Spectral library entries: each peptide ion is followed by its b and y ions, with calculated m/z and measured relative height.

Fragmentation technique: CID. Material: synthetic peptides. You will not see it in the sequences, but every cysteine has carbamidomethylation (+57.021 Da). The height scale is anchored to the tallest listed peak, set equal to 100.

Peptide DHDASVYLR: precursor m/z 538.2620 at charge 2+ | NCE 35
175.119 ... 4 [y1]
253.093 ... 52 [b2]
275.671 ... 2 [y4++]
288.203 ... 3 [y2]
354.706 ... 2 [y6++]
368.120 ... 22 [b3]
439.157 ... 14 [b4]
451.266 ... 14 [y3]
480.749 ... 64 [y8++]
526.189 ... 5 [b5]
550.335 ... 12 [y4]
625.258 ... 4 [b6]
637.367 ... 34 [y5]
708.404 ... 49 [y6]
788.321 ... 4 [b7]
823.431 ... 100 [y7]
901.405 ... 5 [b8]

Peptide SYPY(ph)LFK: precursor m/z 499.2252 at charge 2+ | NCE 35
251.103 ... 26 [b2]
374.177 ... 89 [y5++]
650.295 ... 1 [y4]
747.348 ... 100 [y5]

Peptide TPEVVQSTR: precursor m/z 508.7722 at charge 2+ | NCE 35
175.119 ... 4 [y1]
199.108 ... 16 [b2]
246.132 ... 3 [y4++]
276.167 ... 7 [y2]
295.666 ... 7 [y5++]
328.150 ... 19 [b3]
345.201 ... 3 [y6++]
363.199 ... 28 [y3]
409.722 ... 20 [y7++]
427.219 ... 25 [b4]
458.248 ... 84 [y8++]
491.257 ... 100 [y4]
526.287 ... 12 [b5]
590.326 ... 69 [y5]
654.346 ... 16 [b6]
689.394 ... 41 [y6]
741.378 ... 4 [b7]
818.437 ... 39 [y7]
842.425 ... 2 [b8]
915.489 ... 2 [y8]